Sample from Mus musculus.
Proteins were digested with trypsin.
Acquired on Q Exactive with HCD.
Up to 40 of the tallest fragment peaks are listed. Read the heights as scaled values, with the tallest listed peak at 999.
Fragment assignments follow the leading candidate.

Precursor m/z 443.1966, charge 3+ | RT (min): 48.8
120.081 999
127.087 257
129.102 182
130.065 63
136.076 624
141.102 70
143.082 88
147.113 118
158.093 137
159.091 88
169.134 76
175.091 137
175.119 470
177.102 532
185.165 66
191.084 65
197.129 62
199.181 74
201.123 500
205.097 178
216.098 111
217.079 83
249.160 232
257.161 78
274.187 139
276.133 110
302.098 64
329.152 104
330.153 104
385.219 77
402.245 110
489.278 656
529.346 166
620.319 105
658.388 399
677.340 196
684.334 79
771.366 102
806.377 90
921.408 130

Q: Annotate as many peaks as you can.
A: {"y1 +R": 175.119, "y2 +V": 274.187, "y3 +Q": 402.245, "y4 +S": 489.278, "y5 +M": 620.319, "y6 +G": 677.340, "y7 +E": 806.377, "y8 +D": 921.408, "b2 +GF": 205.097, "b3 +A": 276.133, "y1-NH3": 158.093, "y2-NH3": 257.161, "y3-NH3": 385.219, "a2": 177.102, "internal SQ": 216.098, "internal DEG": 302.098, "imm F": 120.081}

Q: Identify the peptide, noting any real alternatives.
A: GFAMDEGMSQVR (near certain)